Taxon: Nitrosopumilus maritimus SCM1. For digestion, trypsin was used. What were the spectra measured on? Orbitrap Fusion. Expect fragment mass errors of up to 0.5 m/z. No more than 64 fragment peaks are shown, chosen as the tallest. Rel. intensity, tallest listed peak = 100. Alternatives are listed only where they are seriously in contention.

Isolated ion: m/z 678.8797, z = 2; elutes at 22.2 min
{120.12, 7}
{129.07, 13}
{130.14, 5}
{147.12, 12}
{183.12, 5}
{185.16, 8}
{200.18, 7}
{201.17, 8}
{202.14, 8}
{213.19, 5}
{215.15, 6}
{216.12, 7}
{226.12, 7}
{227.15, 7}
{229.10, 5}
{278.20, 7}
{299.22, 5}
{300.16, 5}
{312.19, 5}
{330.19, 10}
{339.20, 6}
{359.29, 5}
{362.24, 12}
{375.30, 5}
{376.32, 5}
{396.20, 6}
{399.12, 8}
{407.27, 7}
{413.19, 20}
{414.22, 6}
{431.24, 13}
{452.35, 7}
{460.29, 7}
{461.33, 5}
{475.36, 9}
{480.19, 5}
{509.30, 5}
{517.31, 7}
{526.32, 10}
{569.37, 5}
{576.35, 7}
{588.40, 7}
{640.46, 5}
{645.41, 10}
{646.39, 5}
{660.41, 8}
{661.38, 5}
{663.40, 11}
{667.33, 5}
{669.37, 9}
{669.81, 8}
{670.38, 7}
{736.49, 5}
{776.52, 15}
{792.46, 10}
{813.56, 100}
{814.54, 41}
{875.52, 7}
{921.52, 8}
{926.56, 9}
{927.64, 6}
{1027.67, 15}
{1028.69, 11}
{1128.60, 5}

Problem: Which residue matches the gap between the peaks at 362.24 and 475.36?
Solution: The spacing of 113.12 matches leucine or isoleucine (L/I), whose residue mass is 113.08.

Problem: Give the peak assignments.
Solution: y1-H2O at 129.07 | y1 at 147.12 | b2-NH3 at 185.16 | b2 at 202.14 | b3-H2O at 312.19 | b3 at 330.19 | y3 at 362.24 | y7^2 at 407.27 | b4-H2O at 413.19 | b4 at 431.24 | y4 at 475.36 | b5-H2O at 526.32 | y5 at 588.40 | y7 at 813.56 | y7 isotope at 814.54 | y8 at 926.56 | y8 isotope at 927.64 | y9 at 1027.67 | y9 isotope at 1028.69

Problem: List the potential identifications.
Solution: NSQTIPQLISQK 0.99

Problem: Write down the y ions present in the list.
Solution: y1, y3, y4, y5, y7, y8 and y9.

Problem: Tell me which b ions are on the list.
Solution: b2, b3 and b4.